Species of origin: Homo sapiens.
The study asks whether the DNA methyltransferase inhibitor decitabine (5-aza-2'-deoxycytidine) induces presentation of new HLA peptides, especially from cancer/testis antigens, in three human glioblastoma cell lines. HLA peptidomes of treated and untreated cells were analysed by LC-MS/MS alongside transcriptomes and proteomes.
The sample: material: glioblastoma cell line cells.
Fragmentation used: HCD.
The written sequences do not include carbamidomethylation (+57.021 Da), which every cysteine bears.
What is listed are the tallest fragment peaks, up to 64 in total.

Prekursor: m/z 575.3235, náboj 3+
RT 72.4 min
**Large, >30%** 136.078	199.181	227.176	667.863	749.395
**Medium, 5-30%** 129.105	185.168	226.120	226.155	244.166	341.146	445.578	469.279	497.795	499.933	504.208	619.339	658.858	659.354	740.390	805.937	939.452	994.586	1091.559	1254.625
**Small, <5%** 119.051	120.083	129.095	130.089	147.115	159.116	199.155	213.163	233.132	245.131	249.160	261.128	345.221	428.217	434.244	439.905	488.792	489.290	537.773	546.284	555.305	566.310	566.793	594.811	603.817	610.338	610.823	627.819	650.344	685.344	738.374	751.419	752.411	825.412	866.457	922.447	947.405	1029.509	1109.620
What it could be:
  LLYPQDGPRSKPQPK (high, 99%)
Mods: none
Molecular formula: C78H126N22O22
Precursor error: +4.0 ppm
Protein: Prosaposin (PSAP, P07602)
Precursor neutral mass: 1722.949 Da
Ions assigned: 130.09 is y1-NH3, 136.08 is imm Y, 147.12 is y1, 199.18 is a2, 226.12 is int. PQ, 226.16 is y2-H2O, 227.18 is b2, 244.17 is y2, 341.15 is int. PQD, 445.58 is y12(3+), 469.28 is y4, 488.79 is y9-H2O(2+), 497.80 is y9(2+), 499.93 is y13(3+), 504.21 is int. YPQD, 555.31 is y10(2+), 610.34 is y11-H2O(2+), 610.82 is y11-NH3(2+), 619.34 is y11(2+), 658.86 is y12-H2O(2+), 659.35 is y12-NH3(2+), 667.86 is y12(2+), 740.39 is y13-H2O(2+), 749.40 is y13(2+), 805.94 is y14(2+), 994.59 is y9, 1109.62 is y10